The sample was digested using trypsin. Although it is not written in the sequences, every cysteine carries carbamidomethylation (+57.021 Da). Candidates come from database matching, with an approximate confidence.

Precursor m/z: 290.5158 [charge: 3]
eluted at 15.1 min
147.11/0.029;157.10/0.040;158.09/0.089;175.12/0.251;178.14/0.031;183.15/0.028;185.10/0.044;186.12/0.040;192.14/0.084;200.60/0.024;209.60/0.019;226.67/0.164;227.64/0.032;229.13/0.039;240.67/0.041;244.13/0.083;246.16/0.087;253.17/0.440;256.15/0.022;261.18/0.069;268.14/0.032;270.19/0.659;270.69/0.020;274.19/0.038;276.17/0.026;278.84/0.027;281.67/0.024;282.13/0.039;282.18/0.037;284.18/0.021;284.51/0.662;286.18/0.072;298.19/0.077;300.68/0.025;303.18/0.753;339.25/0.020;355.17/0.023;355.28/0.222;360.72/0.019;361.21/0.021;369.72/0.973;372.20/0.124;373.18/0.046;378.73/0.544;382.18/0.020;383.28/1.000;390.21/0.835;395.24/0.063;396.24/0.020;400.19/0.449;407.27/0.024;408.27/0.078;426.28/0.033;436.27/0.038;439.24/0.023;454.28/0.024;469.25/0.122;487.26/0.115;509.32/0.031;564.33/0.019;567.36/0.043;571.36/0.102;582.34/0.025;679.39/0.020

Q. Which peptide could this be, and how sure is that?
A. {"IRLPSGAR": "very strong, 99%"}

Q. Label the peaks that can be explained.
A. 158.09 y1-NH3, 175.12 y1, 192.14 b3 2+, 229.13 y2-NH3, 240.67 b4 2+, 244.13 y5 2+, 246.16 y2, 253.17 b2-NH3, 270.19 b2, 284.18 b5 2+, 284.51 prec-H2O 3+, 300.68 y6 2+, 303.18 y3, 355.28 a3, 369.72 y7-H2O 2+, 372.20 y4-H2O, 373.18 y4-NH3, 378.73 y7 2+, 383.28 b3, 390.21 y4, 454.28 internal-RLPS, 469.25 y5-H2O, 487.26 y5, 567.36 b5, 582.34 y6-H2O